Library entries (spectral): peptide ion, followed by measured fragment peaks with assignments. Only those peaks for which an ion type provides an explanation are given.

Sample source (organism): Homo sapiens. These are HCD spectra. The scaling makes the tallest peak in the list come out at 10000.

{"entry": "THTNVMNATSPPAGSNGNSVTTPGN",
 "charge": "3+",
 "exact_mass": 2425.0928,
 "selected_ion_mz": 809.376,
 "mzs": [133.061, 155.082, 190.083, 239.115, 266.150, 269.125, 270.109, 287.136, 388.184, 435.202, 454.210, 476.721, 489.232, 520.235, 553.274, 684.316, 782.345, 798.365, 869.396, 910.899, 919.913, 920.408, 952.431, 960.439, 969.451, 970.443, 1010.959, 1011.464, 1039.468, 1057.477, 1061.495, 1070.492, 1272.590, 1322.628, 1369.640],
 "intensities": [447, 1000, 475, 204, 156, 338, 425, 10000, 886, 278, 156, 257, 173, 449, 468, 409, 291, 363, 628, 282, 175, 283, 548, 517, 347, 762, 294, 416, 1508, 2371, 1028, 488, 171, 313, 623],
 "ion": ["y1", "int(PG)", "y2", "b2", "int(PPA)", "y3-H2O", "y3-NH3", "y3", "y4", "b8(2+)", "b4", "b9-H2O(2+)", "y5", "b10-H2O(2+)", "b5", "b6", "b16-NH3(2+)", "b7", "b8", "b19-H2O(2+)", "b19(2+)", "b19(2+) iso1", "b9-H2O", "y10", "b20(2+)", "b9", "b21-H2O(2+)", "b21-NH3(2+)", "b10-H2O", "b10", "b22-H2O(2+)", "b22(2+)", "y14", "b13", "y15"]}
Posterior probability: 0.99

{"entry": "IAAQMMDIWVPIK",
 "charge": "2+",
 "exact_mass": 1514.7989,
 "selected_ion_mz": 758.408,
 "mzs": [129.103, 130.087, 143.082, 147.113, 157.134, 159.092, 183.149, 185.129, 200.103, 211.144, 247.074, 256.165, 260.107, 260.197, 271.140, 300.170, 331.144, 339.239, 356.228, 357.250, 360.159, 378.116, 384.224, 402.181, 415.200, 456.318, 491.200, 506.174, 514.266, 515.268, 546.241, 621.822, 642.399, 755.480, 761.332, 870.508, 1001.550, 1060.496, 1132.590, 1243.625, 1260.647, 1331.686, 1402.725],
 "intensities": [389, 369, 317, 1396, 1719, 225, 939, 4033, 2316, 1003, 185, 999, 176, 432, 1254, 235, 540, 264, 190, 10000, 244, 332, 923, 545, 374, 2050, 201, 191, 263, 484, 343, 786, 1414, 811, 525, 1927, 2998, 276, 3276, 539, 600, 1075, 420],
 "ion": ["y1-H2O", "y1-NH3", "int(AA)", "y1", "a2", "immonium W", "int(PI-CO)", "b2", "int(AQ)", "int(PI)", "int(MD)", "b3", "int(QM)", "y2", "int(AAQ)", "int(IW)", "int(AQM)", "y3-H2O", "a4", "y3", "int(MDI)", "int(MMD)", "b4", "int(AAQM)", "int(DIW)", "y4", "int(MMDI)", "int(QMMD)", "int(DIWV)", "b5", "int(MDIW)", "y10-H2O(2+)", "y5", "y6", "b7", "y7", "y8", "b9", "y9", "y10-NH3", "y10", "y11", "y12"]}
Posterior probability: 0.99